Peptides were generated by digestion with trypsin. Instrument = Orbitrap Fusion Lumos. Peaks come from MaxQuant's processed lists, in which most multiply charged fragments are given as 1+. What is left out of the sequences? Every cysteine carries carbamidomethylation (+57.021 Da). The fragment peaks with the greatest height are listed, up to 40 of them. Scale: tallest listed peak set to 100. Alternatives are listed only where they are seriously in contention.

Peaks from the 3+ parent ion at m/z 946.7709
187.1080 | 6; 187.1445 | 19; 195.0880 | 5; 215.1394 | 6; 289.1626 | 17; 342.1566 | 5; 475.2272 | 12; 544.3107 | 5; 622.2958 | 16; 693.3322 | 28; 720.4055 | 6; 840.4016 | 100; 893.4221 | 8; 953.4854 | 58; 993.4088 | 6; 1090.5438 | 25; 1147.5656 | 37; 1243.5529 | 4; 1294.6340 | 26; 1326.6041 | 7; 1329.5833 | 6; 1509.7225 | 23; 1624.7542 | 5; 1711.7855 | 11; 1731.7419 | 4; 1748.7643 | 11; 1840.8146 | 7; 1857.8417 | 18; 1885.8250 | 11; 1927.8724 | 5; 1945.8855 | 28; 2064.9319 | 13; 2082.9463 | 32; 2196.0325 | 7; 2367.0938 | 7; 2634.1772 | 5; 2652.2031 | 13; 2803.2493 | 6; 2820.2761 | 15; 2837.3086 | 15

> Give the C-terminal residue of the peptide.
R = arginine.

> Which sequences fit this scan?
SVGNNGNIHSFSDSQFGHIFAFGENR (confidence 99%)

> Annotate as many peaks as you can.
b2 (187.1080), internal GH (195.0880), y2 (289.1626), internal FGH (342.1566), y4 (475.2272), y5 (622.2958), y6 (693.3322), y7 (840.4016), b9 (893.4221), y8 (953.4854), y9 (1090.5438), y10 (1147.5656), y11 (1294.6340), y24(2+) (1326.6041), b13 (1329.5833), y13 (1509.7225), y14 (1624.7542), y15 (1711.7855), b17-17 (1731.7419), b17 (1748.7643), b18 (1885.8250), y17-18 (1927.8724), y17 (1945.8855), y18-18 (2064.9319), y18 (2082.9463), y19 (2196.0325), y21 (2367.0938), y24-18 (2634.1772), y24 (2652.2031)

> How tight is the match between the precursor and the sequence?
The deviation from the calculated m/z of 946.7708 is +0.1 ppm.

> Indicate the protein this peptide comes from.
Acetyl-CoA carboxylase (ACC1, Q00955), residues 491 to 516.

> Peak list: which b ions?
b2, b9, b13, b17 and b18.

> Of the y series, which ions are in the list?
y2, y4, y5, y6, y7, y8, y9, y10, y11, y13, y14, y15, y17, y18, y19, y21 and y24.